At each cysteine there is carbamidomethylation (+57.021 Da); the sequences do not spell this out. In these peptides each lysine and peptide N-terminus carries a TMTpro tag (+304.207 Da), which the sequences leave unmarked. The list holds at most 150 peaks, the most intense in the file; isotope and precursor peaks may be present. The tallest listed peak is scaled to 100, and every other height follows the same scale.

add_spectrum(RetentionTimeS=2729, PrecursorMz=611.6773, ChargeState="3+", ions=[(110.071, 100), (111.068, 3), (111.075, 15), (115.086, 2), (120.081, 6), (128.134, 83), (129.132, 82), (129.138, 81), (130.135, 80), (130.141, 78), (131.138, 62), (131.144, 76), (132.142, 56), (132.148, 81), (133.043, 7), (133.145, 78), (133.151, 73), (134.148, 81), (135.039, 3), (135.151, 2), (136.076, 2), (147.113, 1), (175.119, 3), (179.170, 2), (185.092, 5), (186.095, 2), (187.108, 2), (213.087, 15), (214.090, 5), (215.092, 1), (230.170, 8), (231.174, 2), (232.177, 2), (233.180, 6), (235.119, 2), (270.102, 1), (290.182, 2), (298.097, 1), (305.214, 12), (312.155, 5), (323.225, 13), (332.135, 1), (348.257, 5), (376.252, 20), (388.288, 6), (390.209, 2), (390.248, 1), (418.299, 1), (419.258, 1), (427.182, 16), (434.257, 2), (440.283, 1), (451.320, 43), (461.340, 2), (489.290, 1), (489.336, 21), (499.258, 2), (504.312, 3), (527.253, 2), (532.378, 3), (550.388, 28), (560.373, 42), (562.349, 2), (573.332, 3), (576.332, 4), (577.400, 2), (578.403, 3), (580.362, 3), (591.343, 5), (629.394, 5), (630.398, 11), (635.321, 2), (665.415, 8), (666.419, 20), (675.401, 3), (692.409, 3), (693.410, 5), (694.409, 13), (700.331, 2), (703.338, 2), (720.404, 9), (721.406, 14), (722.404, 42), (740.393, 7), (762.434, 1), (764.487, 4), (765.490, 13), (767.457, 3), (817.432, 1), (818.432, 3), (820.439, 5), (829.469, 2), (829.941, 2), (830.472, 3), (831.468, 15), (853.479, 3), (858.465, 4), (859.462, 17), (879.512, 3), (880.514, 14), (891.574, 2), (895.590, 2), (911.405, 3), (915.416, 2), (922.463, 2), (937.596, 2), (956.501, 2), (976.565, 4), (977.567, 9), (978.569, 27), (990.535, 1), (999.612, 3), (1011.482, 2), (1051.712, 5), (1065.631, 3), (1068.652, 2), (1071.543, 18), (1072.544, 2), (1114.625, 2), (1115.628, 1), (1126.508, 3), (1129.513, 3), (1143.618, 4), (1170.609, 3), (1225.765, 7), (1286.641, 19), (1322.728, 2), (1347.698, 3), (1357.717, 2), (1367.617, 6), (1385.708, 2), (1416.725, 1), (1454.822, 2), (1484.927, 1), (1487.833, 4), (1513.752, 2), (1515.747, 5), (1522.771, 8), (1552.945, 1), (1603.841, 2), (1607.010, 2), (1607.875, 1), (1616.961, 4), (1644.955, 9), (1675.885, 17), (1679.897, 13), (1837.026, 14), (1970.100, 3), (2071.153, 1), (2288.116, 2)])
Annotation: 451.320 -> y(1) +K, 550.388 -> y(2) +V, 665.415 -> y(3) +D, 764.487 -> y(4) +V, 879.512 -> y(5) +D, 976.565 -> y(6) +P, 376.252 -> b(1) +A, 489.336 -> b(2) +L, 560.373 -> b(3) +A, 720.404 -> b(4) +C, 348.257 -> a(1), 461.340 -> a(2), 532.378 -> a(3), 692.409 -> a(4), 312.155 -> int. PDV, 427.182 -> int. PDVD, 110.071 -> imm H, 133.043 -> imm C(cam), 305.214 -> tag ion, 128.134 -> reporter, 129.132 -> reporter, 129.138 -> reporter, 130.135 -> reporter, 130.141 -> reporter, 131.138 -> reporter, 131.144 -> reporter, 132.142 -> reporter, 132.148 -> reporter, 133.145 -> reporter, 133.151 -> reporter, 134.148 -> reporter, 135.151 -> reporter, 111.075 -> imm H isotope
Putative peptide: ALACHPDVDVK
How sure: near certain, 99%
Competing matches: -
Mods: only the fixed ones; Molecular formula: C68[13C]14H135N17[15N]4O23S; Calculated mass: 1832.0111 Da; Mass error: -0.6 ppm; Bonds covered: 10 of 10; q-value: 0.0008; Stretches of unproven order: none

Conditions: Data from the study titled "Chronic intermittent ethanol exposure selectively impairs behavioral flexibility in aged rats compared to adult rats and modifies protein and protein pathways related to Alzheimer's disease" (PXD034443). Source species: Rattus norvegicus. The sample: material: hippocampus; time: aged (70 weeks old at start); tmt mix: ethanol gavage and water gavage rats; fraction: 24. Digestion protease: trypsin. Which instrument? Q Exactive HF.